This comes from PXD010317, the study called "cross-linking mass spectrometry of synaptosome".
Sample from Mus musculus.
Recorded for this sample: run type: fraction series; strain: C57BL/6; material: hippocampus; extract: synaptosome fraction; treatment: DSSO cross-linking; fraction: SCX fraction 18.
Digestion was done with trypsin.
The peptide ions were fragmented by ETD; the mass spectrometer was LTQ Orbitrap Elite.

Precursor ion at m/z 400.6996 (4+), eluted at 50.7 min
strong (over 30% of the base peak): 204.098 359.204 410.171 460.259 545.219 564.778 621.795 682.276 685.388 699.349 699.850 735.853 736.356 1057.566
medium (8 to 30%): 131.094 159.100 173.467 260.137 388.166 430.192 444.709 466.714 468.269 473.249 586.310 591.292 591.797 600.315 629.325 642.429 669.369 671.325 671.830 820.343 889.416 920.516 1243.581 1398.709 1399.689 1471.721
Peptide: EGEPDHHIVPNVEK
Confidence: 0.99
Also possible: -
Chemical formula: C69H106N20O24 | Monoisotopic mass: 1598.7689 Da | Precursor mass error: +0.3 ppm | Intensity explained: 75% | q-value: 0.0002 | Protein's organism: Mus musculus | Precursor neutral mass: 1598.769 Da
Interpreted peaks:
* 131.09 = z1
* 204.10 = c2
* 260.14 = z2
* 359.20 = z3
* 410.17 = c7++
* 430.19 = c4
* 460.26 = z8++
* 466.71 = c8++
* 473.25 = z4
* 545.22 = c5
* 564.78 = c10++
* 621.80 = c11++
* 669.37 = z6
* 671.33 = c12++
* 671.83 = c12++ isotope
* 682.28 = c6
* 685.39 = y6
* 699.35 = z12++
* 699.85 = z12++ isotope
* 735.85 = c13++
* 736.36 = c13++ isotope
* 920.52 = z8+H